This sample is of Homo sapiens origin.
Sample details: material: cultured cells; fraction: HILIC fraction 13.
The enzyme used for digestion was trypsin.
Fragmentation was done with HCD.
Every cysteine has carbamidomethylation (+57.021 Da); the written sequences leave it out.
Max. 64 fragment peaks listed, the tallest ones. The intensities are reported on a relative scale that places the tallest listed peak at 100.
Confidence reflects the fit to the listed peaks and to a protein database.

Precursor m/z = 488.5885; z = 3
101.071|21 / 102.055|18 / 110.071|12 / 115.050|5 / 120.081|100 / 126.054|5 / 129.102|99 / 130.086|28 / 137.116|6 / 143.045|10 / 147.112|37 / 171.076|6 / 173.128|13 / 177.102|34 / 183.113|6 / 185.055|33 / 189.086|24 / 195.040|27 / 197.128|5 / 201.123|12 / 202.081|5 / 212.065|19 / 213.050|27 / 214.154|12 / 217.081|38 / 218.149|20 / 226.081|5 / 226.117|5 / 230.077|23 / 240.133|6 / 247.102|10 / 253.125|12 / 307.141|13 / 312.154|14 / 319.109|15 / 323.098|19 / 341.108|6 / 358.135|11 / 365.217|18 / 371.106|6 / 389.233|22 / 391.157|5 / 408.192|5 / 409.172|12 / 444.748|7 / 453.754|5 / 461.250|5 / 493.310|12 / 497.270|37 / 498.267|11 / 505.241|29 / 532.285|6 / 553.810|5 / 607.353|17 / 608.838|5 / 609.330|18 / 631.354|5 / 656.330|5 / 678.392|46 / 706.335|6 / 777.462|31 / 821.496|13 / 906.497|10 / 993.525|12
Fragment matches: 101.071 is imm(Q) | 102.055 is imm(E) | 120.081 is imm(F) | 129.102 is y1-H2O | 130.086 is y1-NH3 | 147.112 is y1 | 183.113 is y3^2 | 189.086 is SE-CO internal | 201.123 is y2-NH3 | 202.081 is a2 | 212.065 is b2-H2O | 213.050 is b2-NH3 | 217.081 is SE internal | 218.149 is y2 | 230.077 is b2 | 341.108 is b3-NH3 | 358.135 is b3 | 365.217 is y3 | 389.233 is y7^2 | 444.748 is y8-H2O^2 | 453.754 is y8^2 | 461.250 is ANKF internal | 493.310 is y4 | 497.270 is y9^2 | 553.810 is y10^2 | 607.353 is y5 | 608.838 is y11-H2O^2 | 609.330 is y11-NH3^2 | 678.392 is y6 | 777.462 is y7 | 906.497 is y8 | 993.525 is y9
Candidates:
1. DNQLSEVANKFAK	0.99
Molecular formula: C63H102N18O22
Error: +1.4 ppm
Intensity explained: 67%
Bond coverage: 11 of 12
Source protein: Nucleolar and coiled-body phosphoprotein 1 (NOLC1, Q14978)
Protein positions: 24-36
Measured neutral mass: 1462.744 Da
Stretches of unproven order: D1-N2